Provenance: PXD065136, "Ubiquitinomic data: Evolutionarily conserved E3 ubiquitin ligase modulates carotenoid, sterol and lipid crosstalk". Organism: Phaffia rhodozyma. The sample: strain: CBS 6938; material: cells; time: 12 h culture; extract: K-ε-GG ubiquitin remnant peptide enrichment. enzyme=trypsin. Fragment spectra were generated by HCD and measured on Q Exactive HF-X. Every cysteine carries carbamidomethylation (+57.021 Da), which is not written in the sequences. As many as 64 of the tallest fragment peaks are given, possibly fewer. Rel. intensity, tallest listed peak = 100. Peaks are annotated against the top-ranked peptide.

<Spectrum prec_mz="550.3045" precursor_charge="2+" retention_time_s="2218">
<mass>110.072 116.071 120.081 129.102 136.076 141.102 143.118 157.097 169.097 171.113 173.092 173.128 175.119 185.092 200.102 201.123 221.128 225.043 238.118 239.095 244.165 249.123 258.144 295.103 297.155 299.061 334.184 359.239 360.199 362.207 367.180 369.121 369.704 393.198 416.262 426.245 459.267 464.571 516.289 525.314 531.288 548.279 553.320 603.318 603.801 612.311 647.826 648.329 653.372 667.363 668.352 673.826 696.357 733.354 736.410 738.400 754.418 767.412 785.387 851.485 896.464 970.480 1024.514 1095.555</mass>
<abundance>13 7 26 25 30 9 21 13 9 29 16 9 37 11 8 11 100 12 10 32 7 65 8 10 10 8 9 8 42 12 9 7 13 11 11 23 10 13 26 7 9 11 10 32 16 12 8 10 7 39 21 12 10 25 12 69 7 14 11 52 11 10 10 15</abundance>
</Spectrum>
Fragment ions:
immonium H	110.072
immonium F	120.081
y1	175.119
a2	221.128
b2	249.123
y6++	334.184
y3	359.239
b3	362.207
y7++	369.704
y8++	426.245
y6	667.363
y7	738.400
y8	851.485
Best match: TFLAGNHALR - almost certain
Formula: C49H78N16O13
Mass error: +0.9 ppm
Explained intensity: 40%
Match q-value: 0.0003
Protein match: Uncharacterized protein (A0A0F7SMI4)
Likely also present: VASPAQAQEVHDQLR/3 at m/z 550.29, with b2 171.113, b3 258.144, y3 416.262, y4 531.288, y6 767.412, y7 896.464, y8 1024.514, y9 1095.555